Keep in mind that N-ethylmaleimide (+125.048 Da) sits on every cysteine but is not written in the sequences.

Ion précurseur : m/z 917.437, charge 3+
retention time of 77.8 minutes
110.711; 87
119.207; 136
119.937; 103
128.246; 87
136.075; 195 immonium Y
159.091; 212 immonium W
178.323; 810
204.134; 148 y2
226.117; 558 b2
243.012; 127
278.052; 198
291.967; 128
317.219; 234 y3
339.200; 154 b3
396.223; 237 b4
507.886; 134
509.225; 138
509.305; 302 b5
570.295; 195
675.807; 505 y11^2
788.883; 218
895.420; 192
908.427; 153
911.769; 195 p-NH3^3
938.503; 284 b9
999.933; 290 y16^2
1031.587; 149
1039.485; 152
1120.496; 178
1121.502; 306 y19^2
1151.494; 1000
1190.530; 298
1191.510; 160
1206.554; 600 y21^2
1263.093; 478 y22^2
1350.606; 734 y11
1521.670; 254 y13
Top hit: PQIGIGSVWYQGNPCNNHLDDLGK
Certainty: 0.90
Calculated mass: 2749.2918 Da | Matched intensity: 55% | Bond coverage: 10 of 23

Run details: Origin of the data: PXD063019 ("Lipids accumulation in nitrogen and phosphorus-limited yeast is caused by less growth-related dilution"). The study's record names Yarrowia lipolytica and Rhodotorula toruloides. Sample details: strain: IFO0880; material: cells; method: label-free data-dependent acquisition, Orbitrap Fusion Lumos. The protease here was trypsin. The experiment used HCD for fragmentation.